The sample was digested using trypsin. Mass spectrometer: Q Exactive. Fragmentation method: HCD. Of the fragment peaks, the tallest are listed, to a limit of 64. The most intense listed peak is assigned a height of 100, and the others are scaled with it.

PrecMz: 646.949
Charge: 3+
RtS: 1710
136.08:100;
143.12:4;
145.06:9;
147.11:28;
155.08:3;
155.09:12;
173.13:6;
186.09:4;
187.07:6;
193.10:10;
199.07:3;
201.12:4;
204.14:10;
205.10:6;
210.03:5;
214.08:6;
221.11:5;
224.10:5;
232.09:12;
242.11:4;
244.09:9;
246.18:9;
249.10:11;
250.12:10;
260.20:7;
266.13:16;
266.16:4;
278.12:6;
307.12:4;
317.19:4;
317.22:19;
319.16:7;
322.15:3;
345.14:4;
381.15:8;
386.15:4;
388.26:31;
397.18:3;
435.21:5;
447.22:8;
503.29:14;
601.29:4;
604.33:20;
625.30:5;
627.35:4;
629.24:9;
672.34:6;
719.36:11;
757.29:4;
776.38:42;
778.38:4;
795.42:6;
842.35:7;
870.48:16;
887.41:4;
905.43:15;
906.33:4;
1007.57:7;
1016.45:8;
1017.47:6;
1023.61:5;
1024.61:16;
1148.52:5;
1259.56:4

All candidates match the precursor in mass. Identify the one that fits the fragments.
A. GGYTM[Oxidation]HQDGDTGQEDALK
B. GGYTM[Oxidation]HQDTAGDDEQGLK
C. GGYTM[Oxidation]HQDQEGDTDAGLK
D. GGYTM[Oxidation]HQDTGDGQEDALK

(C)
b and y ions with a match: 5 for A, 6 for B, 11 for C and 5 for D.

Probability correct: 0.98
Annotated peaks: 147.11: y1 +K, 260.20: y2 +L, 317.22: y3 +G, 388.26: y4 +A, 503.29: y5 +D, 604.33: y6 +T, 719.36: y7 +D, 776.38: y8 +G, 905.43: y9 +E, 1148.52: y11 +DQ, 278.12: b3 +GGY, 887.41: y9-H2O, 1016.45: y10-NH3, 1259.56: y12-NH3, 842.35: b8-CH4SO, 250.12: a3, 187.07: internal EG, 244.09: internal QD, 266.13: internal HQ, 345.14: internal TDAG, 381.15: internal HQD, 386.15: internal TM[Oxidation]H, 136.08: immonium Y